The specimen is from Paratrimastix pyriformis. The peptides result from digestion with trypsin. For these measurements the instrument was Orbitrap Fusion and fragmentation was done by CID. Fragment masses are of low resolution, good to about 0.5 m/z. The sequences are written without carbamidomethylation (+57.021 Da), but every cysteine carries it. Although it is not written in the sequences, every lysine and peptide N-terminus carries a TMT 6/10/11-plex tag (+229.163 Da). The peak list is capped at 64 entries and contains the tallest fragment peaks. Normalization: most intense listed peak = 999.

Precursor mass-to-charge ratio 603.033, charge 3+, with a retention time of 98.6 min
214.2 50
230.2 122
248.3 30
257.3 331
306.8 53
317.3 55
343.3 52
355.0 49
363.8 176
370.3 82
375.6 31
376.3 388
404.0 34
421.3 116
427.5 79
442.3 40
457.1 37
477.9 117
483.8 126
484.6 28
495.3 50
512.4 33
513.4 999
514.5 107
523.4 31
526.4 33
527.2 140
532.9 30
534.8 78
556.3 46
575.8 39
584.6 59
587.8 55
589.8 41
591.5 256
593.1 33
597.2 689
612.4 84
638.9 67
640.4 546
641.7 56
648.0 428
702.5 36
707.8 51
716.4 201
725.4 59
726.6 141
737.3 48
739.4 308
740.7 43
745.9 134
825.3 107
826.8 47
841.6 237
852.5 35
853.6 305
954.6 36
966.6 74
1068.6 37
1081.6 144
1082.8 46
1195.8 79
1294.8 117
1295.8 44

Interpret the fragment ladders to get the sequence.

With a charge of 3+, the precursor at m/z 603.033 amounts to 1806.077 Da as a neutral molecule.

Reading from the C-terminal end, the y series starts at water plus a proton (19.018):
y1 376.3: +357.3 = K(+229.16)
y2 513.4: +137.1 = H
y3 612.4: +99.0 = V
y4 726.6: +114.2 = N
y5 841.6: +115.0 = D
y6 954.6: +113.0 = L/I
y7 1068.6: +114.0 = N
Step from the last y ion to MH+: 738.5 = a gap (residues unknown)

Starting from a proton (1.007), the b series reads from the N-terminus:
b1 317.3: +316.3 = S with the terminal +229.16
b3 527.2: +209.9 = a gap, perhaps L/I + P
b4 640.4: +113.2 = L/I
b5 739.4: +99.0 = V
b6 853.6: +114.2 = N
b7 966.6: +113.0 = L/I
b8 1081.6: +115.0 = D
b9 1195.8: +114.2 = N
b10 1294.8: +99.0 = V
From the final b ion to the full peptide (MH+, water subtracted): 494.3 = a gap, perhaps H + K(+229.16)

The steps fix S[209.9 Da]LVNLDNVHK, where a mass stands for residues that they leave open. Mass does not tell L from I, so L stands for either.

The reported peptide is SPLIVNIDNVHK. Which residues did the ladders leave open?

PL accounts for the 209.9 gap (calc. 210.137).
Calculated mass 1806.077 Da; observed 1806.077 Da.

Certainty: 99%
Marked peaks: [(257.3, "y2++"), (306.8, "y3++"), (317.3, "b1"), (363.8, "y4++"), (370.3, "b5++"), (376.3, "y1"), (421.3, "y5++"), (477.9, "y6++"), (483.8, "b7++"), (495.3, "y2-H2O"), (513.4, "y2"), (514.5, "y2 iso1"), (527.2, "b3"), (534.8, "y7++"), (584.6, "y8++"), (597.2, "prec-H2O+++"), (612.4, "y3"), (638.9, "b10-H2O++"), (640.4, "b4"), (648.0, "b10++"), (716.4, "b11++"), (726.6, "y4"), (739.4, "b5"), (745.9, "y11++"), (841.6, "y5"), (853.6, "b6"), (954.6, "y6"), (966.6, "b7"), (1068.6, "y7"), (1081.6, "b8"), (1195.8, "b9"), (1294.8, "b10"), (1295.8, "b10 iso1")]